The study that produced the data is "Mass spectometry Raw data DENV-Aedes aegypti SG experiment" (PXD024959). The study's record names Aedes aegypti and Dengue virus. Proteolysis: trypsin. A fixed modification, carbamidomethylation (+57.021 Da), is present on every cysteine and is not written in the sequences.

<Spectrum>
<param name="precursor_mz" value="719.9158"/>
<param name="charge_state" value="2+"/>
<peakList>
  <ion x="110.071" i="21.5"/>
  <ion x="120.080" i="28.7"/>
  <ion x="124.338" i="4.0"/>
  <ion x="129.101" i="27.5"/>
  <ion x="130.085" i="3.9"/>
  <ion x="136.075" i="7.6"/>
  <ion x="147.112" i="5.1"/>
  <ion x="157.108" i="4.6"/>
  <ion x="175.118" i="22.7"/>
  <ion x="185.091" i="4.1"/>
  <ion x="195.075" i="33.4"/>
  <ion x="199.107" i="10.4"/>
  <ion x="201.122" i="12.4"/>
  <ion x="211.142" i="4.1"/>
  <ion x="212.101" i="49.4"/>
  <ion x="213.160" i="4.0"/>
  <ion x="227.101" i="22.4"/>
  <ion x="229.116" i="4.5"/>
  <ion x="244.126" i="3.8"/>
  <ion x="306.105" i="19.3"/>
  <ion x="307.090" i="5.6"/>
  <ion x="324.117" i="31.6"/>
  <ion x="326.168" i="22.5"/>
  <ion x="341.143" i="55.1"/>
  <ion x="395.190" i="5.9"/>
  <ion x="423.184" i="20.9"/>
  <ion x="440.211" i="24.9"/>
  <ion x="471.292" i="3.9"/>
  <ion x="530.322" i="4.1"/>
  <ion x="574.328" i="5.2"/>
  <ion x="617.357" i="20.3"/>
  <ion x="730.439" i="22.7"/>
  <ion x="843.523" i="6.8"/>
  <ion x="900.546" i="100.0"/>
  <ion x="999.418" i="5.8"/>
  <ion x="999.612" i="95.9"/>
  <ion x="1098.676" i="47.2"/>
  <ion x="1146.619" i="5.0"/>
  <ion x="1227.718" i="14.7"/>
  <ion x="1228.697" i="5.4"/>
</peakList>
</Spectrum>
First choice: NPEVVGLISELLR (almost certain, 99%)
Elemental formula: C64H111N17O20
Monoisotopic mass: 1437.8191 Da
Mass error: -1.4 ppm
Matched intensity: 79%
Backbone bonds with an ion: 9 of 12
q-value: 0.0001
Precursor neutral mass: 1437.817 Da
Residues whose order the peaks leave open: N1-P2, E10-L12
Peak identities: {"900.546": "y8", "999.612": "y9", "341.143": "b3", "212.101": "b2", "1098.676": "y10", "195.075": "b2-NH3", "324.117": "b3-NH3", "440.211": "b4", "175.118": "y1", "730.439": "y6", "326.168": "internal PEV", "227.101": "internal PE", "423.184": "b4-NH3", "617.357": "y5", "1227.718": "y11", "201.122": "internal IS", "199.107": "internal PE-CO", "843.523": "y7", "157.108": "y1-H2O", "229.116": "internal EV", "530.322": "y4"}